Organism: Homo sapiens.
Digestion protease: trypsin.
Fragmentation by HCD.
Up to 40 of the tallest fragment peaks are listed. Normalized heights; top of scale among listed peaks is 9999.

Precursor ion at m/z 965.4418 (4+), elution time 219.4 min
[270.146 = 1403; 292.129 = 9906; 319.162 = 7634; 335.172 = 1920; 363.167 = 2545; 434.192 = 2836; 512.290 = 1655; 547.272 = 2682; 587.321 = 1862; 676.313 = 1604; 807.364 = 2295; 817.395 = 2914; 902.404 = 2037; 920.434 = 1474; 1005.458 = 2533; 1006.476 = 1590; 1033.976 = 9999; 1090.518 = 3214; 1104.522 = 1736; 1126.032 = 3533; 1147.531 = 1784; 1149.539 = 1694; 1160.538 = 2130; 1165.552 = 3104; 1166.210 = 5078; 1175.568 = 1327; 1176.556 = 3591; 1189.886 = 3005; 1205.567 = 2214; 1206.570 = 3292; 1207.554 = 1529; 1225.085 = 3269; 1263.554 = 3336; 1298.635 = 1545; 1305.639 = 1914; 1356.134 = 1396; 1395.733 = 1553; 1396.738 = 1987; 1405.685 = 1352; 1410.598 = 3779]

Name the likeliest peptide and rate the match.
AGYAGEDC[+57.0215]PKVDFPTAIGMVVERDDGSTLMEIDGDK
Confidence: almost certain
Also possible: none

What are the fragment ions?
1033.98: y19²⁺, 292.13: b3, 319.16: y3, 1166.21: y32³⁺, 1410.60: b13, 1176.56: y22²⁺, 1126.03: y21²⁺, 1263.55: b12, 1225.09: y23²⁺, 1090.52: y20²⁺, 1165.55: y11, 1189.89: y33³⁺, 434.19: y4, 547.27: y5, 363.17: b4, 1005.46: y18²⁺, 807.36: y7, 335.17: a4, 587.32: int(PKVDF), 1147.53: y11-H2O, 676.31: y6, 1298.64: y24²⁺, 920.43: y8, 270.15: int(PTA), 1356.13: y25²⁺, 1405.69: y26²⁺

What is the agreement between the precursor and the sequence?
The m/z should be 965.4431 in theory, so the error is -1.4 ppm.

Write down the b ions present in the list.
b3, b4, b12 and b13.